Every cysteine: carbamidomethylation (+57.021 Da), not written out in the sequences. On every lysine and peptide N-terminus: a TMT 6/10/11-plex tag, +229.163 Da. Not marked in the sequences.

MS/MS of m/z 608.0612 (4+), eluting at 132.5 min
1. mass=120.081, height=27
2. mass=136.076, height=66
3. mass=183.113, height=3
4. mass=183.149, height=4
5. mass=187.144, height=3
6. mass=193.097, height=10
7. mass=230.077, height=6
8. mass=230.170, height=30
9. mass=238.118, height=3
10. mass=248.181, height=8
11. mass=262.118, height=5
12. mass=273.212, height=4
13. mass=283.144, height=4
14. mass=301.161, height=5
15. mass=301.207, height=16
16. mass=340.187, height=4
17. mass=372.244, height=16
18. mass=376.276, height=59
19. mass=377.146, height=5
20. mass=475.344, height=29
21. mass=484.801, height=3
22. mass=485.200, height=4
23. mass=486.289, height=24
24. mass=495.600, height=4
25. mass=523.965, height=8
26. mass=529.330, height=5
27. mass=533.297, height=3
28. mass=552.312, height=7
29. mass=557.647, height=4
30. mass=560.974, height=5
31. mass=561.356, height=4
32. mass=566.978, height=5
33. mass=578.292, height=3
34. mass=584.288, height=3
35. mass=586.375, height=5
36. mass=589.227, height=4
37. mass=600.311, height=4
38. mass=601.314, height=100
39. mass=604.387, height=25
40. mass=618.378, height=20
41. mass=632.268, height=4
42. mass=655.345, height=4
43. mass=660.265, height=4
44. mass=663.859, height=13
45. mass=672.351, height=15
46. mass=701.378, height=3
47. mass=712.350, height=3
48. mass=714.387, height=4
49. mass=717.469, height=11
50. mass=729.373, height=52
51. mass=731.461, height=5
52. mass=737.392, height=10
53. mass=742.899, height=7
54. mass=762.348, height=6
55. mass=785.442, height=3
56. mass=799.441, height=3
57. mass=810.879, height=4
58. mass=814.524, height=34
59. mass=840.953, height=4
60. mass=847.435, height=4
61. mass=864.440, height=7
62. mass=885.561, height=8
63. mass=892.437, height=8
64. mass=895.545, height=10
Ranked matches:
* AANDAGYFNDEM(+15.99)APIEVK: 90%
Calculated mass: 2428.1986 Da
Error: +7.0 ppm
Share of listed intensity explained: 73%
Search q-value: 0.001
Protein match: 3-ketoacyl-CoA thiolase, mitochondrial (ACAA2, P42765)
Protein positions: 192-209
Order not fixed by the main ion series: F8-M12
Ion assignments: immonium F = 120.081, immonium Y = 136.076, int ND = 230.077, whole tag = 230.170, int FN = 262.118, a1+ = 273.212, b1+ = 301.207, int PIE = 340.187, b2+ = 372.244, y1+ = 376.276, int FND = 377.146, y2+ = 475.344, b3+ = 486.289, b4-NH3+ = 584.288, y3-H2O+ = 586.375, b4+ = 601.314, y3+ = 604.387, b5+ = 672.351, a6+ = 701.378, b6-NH3+ = 712.350, y4+ = 717.469, b6+ = 729.373, y5+ = 814.524, a7+ = 864.440, y6+ = 885.561, b7+ = 892.437

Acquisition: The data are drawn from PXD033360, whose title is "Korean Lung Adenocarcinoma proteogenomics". Origin (species): Homo sapiens. Experimental condition: material: lung tissue; clinical group: never-smoker lung adenocarcinoma without EGFR or ALK alteration; extract: tryptic peptides, high-pH reversed-phase fraction, global proteome; fraction: 1. Cleaved with trypsin. For these measurements the instrument was Q Exactive and fragmentation was done by HCD.